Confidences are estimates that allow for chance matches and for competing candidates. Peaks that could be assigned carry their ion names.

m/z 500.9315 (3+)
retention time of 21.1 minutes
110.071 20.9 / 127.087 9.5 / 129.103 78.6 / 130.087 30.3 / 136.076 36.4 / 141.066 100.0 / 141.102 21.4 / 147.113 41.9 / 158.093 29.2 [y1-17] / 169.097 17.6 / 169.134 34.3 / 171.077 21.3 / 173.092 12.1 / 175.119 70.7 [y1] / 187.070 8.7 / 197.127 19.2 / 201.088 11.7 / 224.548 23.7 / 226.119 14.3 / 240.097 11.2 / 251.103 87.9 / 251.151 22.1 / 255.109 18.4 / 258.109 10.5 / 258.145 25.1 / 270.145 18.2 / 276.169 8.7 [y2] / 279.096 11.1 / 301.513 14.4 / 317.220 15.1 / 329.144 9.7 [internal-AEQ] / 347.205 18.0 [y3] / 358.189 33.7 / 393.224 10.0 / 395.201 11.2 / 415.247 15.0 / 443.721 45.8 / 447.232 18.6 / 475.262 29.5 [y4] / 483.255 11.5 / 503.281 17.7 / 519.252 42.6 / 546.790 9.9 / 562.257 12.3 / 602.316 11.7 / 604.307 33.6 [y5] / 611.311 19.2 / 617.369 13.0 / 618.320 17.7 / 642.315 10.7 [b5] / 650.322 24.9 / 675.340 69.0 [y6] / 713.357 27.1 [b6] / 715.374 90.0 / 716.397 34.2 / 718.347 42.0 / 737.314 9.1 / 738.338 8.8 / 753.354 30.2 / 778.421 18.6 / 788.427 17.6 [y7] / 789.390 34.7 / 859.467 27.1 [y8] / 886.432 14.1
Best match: KQAQE[Carbamidomethyl]AIAEQATR
Certainty: very weak, 25%
Other possibilities: K[Carbamidomethyl]QAQEAIAEQATR, very weak, 10%; [Carbamidomethyl]-KQAQEAIAEQATR, very weak, 10%

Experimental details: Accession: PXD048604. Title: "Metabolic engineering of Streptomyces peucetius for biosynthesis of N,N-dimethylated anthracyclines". The sample was sourced from Streptomyces peucetius subsp. caesius. enzyme=trypsin. The measurements used Q Exactive HF as the mass spectrometer and HCD for fragmentation.